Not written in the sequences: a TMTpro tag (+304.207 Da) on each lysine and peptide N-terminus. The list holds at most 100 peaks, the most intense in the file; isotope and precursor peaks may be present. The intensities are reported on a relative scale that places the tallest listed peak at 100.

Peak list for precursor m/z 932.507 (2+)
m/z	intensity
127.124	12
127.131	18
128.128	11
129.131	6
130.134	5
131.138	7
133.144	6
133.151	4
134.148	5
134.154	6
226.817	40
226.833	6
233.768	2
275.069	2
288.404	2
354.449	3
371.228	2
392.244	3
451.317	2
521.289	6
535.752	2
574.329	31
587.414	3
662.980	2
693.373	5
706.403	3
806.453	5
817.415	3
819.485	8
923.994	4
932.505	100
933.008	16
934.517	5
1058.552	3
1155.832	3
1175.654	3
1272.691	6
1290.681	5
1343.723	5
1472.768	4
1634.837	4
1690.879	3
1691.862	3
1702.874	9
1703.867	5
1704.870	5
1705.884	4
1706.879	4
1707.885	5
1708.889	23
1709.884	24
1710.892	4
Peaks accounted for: 574.329 = y5, 817.415 = y7 +QD, 1058.552 = y9 +QL, 1272.691 = y11 +TI, 1343.723 = y12 +A, 1472.768 = y13 +E, 392.244 = b1 +S, 521.289 = b2 +E, 693.373 = b4 +AT, 806.453 = b5 +I, 934.517 = b6 +Q, 1175.654 = b8 +LQ, 1290.681 = b9 +D, 923.994 = prec-NH3++, 932.505 = prec++, 127.124 = tag reporter, 127.131 = tag reporter, 128.128 = tag reporter, 129.131 = tag reporter, 130.134 = tag reporter, 131.138 = tag reporter, 133.144 = tag reporter, 133.151 = tag reporter, 134.148 = tag reporter, 134.154 = tag reporter, 933.008 = prec++ isotope
Best candidate: SEATIQLQDGTQIR
Certainty: secure
Modified residues: only the fixed ones
Chemical formula: C72[13C]7H135N21[15N]2O28
Bonds covered: 9 of 13
Species: Bdellovibrio bacteriovorus
Order not shown by the fragments: G10-R14

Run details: organism=Bdellovibrio bacteriovorus HD100. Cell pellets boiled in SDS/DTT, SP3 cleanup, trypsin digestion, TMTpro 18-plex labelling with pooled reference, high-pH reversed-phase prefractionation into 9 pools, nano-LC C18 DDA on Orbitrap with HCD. Digestion protease: trypsin. Instrument used: Orbitrap Fusion Lumos.